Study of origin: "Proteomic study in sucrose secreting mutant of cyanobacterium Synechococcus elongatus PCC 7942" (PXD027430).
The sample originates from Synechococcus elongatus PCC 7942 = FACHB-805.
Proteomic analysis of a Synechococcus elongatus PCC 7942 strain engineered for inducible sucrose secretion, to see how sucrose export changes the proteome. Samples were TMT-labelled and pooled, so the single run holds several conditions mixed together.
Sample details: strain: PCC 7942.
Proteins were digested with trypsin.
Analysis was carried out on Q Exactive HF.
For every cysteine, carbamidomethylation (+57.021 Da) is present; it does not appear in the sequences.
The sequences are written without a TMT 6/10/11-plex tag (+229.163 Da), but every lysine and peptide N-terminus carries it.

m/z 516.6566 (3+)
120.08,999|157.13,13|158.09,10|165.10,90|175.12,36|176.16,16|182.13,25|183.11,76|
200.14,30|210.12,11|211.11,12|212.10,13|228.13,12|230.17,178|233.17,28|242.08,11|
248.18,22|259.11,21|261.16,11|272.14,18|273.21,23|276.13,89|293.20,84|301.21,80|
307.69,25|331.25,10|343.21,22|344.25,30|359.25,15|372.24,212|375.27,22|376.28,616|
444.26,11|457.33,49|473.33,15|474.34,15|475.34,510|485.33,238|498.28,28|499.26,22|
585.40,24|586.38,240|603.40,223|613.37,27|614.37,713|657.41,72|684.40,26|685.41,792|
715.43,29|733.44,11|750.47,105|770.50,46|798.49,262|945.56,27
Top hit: AAIEALFQVK - firm
Chemical formula: C67[13C]8H124N14[15N]2O18
Calculated monoisotopic mass: 1546.9489 Da
Mass error: -0.6 ppm
Matched intensity: 89%
Backbone bonds with an ion: 9 of 9
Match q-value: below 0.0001
From protein: Large ribosomal subunit protein uL23 (rplW, Q31L09)
Organism: Synechococcus elongatus
Neutral mass: 1546.948 Da
Order not fixed by the main ion series: none
Annotation:
376.28  y1
475.34  y2
603.40  y3
750.47  y4
301.21  b1
372.24  b2
485.33  b3
614.37  b4
685.41  b5
798.49  b6
945.56  b7
359.25  y1-NH3
585.40  y3-H2O
586.38  y3-NH3
733.44  y4-NH3
273.21  a1
344.25  a2
457.33  a3
657.41  a5
770.50  a6
200.14  internal QV-CO
228.13  internal QV
233.17  internal LF-CO
261.16  internal LF
276.13  internal FQ
120.08  F immonium
230.17  whole tag